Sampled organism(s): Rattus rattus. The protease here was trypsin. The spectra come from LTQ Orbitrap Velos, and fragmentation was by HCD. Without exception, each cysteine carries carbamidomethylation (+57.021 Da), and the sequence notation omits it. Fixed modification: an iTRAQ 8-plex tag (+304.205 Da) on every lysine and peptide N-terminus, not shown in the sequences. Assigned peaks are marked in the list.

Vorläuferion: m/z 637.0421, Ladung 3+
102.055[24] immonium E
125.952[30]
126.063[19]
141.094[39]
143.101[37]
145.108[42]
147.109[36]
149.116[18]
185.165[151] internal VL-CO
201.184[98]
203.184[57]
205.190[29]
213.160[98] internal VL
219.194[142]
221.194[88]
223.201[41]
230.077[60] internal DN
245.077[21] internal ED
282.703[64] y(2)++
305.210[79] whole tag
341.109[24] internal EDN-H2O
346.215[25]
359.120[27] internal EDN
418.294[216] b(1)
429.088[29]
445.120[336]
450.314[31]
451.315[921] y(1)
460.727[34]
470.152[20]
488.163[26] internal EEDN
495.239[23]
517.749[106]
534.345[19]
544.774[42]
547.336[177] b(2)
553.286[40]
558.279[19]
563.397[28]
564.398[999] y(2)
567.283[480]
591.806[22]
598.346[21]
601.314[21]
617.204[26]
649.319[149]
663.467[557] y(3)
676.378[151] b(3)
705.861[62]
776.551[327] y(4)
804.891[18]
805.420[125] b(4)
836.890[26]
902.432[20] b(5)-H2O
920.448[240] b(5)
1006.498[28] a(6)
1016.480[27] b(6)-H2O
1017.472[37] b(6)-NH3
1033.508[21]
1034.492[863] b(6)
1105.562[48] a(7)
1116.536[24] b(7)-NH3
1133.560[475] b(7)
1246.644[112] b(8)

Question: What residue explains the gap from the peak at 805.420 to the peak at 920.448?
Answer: Between the peaks lies a gap of 115.028, matching aspartate (D), for which the residue mass is 115.027.

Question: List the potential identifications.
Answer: LEEEDNVLVLK
Probability correct: 99%

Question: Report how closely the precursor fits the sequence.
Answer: The calculated m/z comes out at 637.0416, for an error of +0.8 ppm.

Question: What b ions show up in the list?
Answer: b1, b2, b3, b4, b5, b6, b7 and b8.

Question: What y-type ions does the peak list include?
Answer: y1, y2, y3 and y4.